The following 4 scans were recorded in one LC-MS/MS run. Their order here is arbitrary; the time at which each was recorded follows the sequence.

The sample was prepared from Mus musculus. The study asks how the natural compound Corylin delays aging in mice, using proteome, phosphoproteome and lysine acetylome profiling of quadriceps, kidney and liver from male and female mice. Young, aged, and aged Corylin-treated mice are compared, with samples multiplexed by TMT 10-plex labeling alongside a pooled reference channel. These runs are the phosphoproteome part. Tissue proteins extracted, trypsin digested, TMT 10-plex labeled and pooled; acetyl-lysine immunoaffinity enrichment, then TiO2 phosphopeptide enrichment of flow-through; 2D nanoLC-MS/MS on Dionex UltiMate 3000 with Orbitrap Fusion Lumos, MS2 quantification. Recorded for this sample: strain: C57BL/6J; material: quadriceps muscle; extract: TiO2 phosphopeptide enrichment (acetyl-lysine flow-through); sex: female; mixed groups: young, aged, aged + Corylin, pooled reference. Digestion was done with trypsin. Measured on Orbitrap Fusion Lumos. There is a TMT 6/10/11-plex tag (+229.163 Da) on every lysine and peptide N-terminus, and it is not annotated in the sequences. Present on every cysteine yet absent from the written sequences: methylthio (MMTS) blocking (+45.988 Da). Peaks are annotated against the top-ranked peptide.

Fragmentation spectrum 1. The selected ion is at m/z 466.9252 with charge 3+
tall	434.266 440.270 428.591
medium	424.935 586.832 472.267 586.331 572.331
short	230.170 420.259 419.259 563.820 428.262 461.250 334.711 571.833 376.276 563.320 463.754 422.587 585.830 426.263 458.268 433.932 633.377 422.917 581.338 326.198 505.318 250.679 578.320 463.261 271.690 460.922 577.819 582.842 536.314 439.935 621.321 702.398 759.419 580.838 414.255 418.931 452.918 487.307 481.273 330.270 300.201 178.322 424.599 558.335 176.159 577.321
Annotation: tag ion at 230.170, b2 2+ at 271.690, b3 2+ at 300.201, b4-H3PO4 2+ at 334.711, y1 at 376.276, prec-H3PO4 3+ at 434.266, y6-H3PO4 2+ at 458.268, prec-H2O 3+ at 460.922, prec-NH3 3+ at 461.250, b6-H3PO4 2+ at 463.261, y2-H2O at 487.307, y2 at 505.318, y3 at 633.377, y4-H3PO4 at 702.398, y5-H3PO4 at 759.419
Peptide call: RRGS[Phospho]QEK (confident)
Retention time: 9.1 min

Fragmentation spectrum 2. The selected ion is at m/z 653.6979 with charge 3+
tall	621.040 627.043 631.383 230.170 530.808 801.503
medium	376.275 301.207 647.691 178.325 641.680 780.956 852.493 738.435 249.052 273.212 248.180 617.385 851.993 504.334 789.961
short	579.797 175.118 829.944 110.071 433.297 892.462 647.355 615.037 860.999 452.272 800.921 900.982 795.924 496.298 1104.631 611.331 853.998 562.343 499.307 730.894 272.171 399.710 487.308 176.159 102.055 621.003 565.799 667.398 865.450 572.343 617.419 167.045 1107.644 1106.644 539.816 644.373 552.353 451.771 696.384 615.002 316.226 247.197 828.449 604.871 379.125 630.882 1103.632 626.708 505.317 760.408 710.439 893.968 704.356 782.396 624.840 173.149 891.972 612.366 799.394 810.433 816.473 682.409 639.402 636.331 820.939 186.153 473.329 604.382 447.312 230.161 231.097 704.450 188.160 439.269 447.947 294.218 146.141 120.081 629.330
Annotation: tag ion at 230.170, a1 at 273.212, b1 at 301.207, y1 at 376.275, y2 at 433.297, y3-NH3 at 487.308, b8 2+ at 496.298, b3 at 499.307, y3 at 504.334, b9-H3PO4 2+ at 530.808, y9-H3PO4 2+ at 562.343, b9 2+ at 579.797, y9 2+ at 611.331, y4 at 617.419, prec-H3PO4 3+ at 621.040, a5 at 639.402, prec-H2O 3+ at 647.691, b5 at 667.398, y5 at 704.450, a6 at 710.439, y12 2+ at 730.894, b6 at 738.435, y14-H3PO4 2+ at 780.956, y6 at 801.503, y14-H2O 2+ at 820.939, y14 2+ at 829.944
Peptide call: APTPAAPRS[Phospho]PSLAGK (confident)
Retention time: 36.7 min

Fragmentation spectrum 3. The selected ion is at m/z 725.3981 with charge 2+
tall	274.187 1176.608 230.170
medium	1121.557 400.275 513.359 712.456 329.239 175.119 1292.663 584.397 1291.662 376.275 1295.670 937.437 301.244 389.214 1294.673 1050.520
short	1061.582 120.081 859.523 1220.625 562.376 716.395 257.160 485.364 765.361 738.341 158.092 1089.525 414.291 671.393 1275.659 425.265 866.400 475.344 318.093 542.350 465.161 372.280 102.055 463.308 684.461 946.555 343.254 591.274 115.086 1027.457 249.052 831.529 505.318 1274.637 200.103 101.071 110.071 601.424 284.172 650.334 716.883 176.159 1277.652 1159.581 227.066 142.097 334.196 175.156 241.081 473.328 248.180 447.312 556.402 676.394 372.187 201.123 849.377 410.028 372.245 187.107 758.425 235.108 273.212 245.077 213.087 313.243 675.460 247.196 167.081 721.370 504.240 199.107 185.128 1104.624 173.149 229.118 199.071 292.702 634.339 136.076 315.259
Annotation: immonium Q at 101.071, immonium F at 120.081, y1-NH3 at 158.092, y1 at 175.119, int(AI) at 185.128, int(AQ) at 200.103, tag ion at 230.170, int(FS) at 235.108, y2-NH3 at 257.160, y2 at 274.187, a1 at 301.244, int(SDD) at 318.093, b1 at 329.239, y3-NH3 at 372.187, a2 at 372.280, y3 at 389.214, b2 at 400.275, int(FSDD) at 465.161, a3 at 485.364, y4 at 504.240, b3 at 513.359, a4 at 556.402, b4 at 584.397, y5 at 591.274, a5 at 684.461, b5 at 712.456, prec-H2O 2+ at 716.395, prec-NH3 2+ at 716.883, y6 at 738.341, a6 at 831.529, y7-NH3 at 849.377, b6 at 859.523, y7 at 866.400, y8 at 937.437, b7 at 946.555, y9 at 1050.520, b8 at 1061.582, y10 at 1121.557, b9-NH3 at 1159.581, b9 at 1176.608
Peptide call: VAIAQFSDDVR (confident)
Retention time: 55.6 min

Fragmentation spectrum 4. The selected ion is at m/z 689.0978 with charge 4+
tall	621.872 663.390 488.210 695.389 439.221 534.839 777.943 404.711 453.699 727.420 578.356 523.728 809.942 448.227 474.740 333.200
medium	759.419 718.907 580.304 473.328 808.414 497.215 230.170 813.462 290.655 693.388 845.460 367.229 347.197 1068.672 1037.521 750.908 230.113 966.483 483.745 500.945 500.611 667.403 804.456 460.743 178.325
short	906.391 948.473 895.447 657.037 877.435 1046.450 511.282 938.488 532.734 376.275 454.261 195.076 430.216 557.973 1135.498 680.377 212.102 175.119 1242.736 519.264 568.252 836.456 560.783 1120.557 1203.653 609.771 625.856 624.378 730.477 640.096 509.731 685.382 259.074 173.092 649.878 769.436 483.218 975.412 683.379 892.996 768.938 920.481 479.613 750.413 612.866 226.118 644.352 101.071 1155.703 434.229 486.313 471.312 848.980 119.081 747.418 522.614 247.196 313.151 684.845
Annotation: immonium Q at 101.071, int(AT) at 173.092, int(TQ-H2O) at 212.102, int(PQ) at 226.118, int(TQ) at 230.113, tag ion at 230.170, b4-H3PO4 2+ at 290.655, int(SPQ) at 313.151, b5-H3PO4 2+ at 347.197, b1 at 367.229, y1 at 376.275, b6-H3PO4 2+ at 404.711, b7-H3PO4 2+ at 448.227, b6 2+ at 453.699, b2 at 454.261, y2 at 473.328, b8-H3PO4 2+ at 483.745, y6 2+ at 486.313, b7-H2O 2+ at 488.210, b7 2+ at 497.215, b3 at 511.282, b9-H3PO4 2+ at 519.264, b8-H2O 2+ at 523.728, b8 2+ at 532.734, y7 2+ at 534.839, b9 2+ at 568.252, y8 2+ at 578.356, b4-H3PO4 at 580.304, b10-H2O 2+ at 609.771, y9-H2O 2+ at 612.866, y9 2+ at 621.872, y10-CH4SO 2+ at 663.390, prec-NH3 4+ at 684.845, b5-H3PO4 at 693.388, y10 2+ at 695.389, y11-CH4SO 2+ at 727.420, y4 at 730.477, y11-H2O 2+ at 750.413, y11-NH3 2+ at 750.908, y11 2+ at 759.419, y12-CH4SO 2+ at 777.943, b6-H3PO4 at 808.414, y12 2+ at 809.942, y13-CH4SO 2+ at 813.462, y13-H2O 2+ at 836.456, y13 2+ at 845.460, b7-H3PO4 at 895.447, b6 at 906.391, b8-H3PO4 at 966.483, b7-H2O at 975.412, b9-H3PO4 at 1037.521, b8-H2O at 1046.450, y7 at 1068.672, b9 at 1135.498, y8 at 1155.703, y9 at 1242.736
Peptide call: HSGS[Phospho]LDSAATQM[Oxidation]SSPQLTRPK (confident)
Retention time: 33.5 min